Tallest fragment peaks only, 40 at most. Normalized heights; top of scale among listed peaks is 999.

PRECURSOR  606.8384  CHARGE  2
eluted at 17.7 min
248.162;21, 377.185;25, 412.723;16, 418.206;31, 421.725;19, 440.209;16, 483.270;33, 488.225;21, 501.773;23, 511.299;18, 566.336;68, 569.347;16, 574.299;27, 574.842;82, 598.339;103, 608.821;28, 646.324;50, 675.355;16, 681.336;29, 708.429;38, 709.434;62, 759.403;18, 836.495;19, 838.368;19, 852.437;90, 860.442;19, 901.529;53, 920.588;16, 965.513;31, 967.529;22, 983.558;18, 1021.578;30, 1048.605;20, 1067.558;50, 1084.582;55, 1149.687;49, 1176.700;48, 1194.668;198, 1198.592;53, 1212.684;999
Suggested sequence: KTM[Oxidation]QPHLLTK (prob. 0.99)
Formula: C53H93N15O15S | Monoisotopic mass: 1211.6696 Da | Precursor error: -6.1 ppm | Share of listed intensity explained: 26% | Bond coverage: 5 of 9 | Species: Homo sapiens | Neutral mass: 1211.662 Da | Residues whose order the peaks leave open: T2-M3, P5-L7, T9-K10
Ions assigned:
y2 248.162
y6 708.429
y7 836.495
y9 1084.582
b3 377.185
b7 852.437
b8 965.513
b8++ 483.270
y9-NH3 1067.558
b4-NH3 488.225
b6-CH4SO 675.355
b7-NH3++ 418.206
b8-CH4SO 901.529
precursor-CH4SO++ 574.842
precursor-NH3++ 598.339

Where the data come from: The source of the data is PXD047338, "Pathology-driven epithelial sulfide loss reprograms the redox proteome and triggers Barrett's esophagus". The sample originates from Homo sapiens. Sample conditions: material: esophageal biopsy. The digest was prepared with trypsin. Instrument of acquisition: timsTOF Pro 2.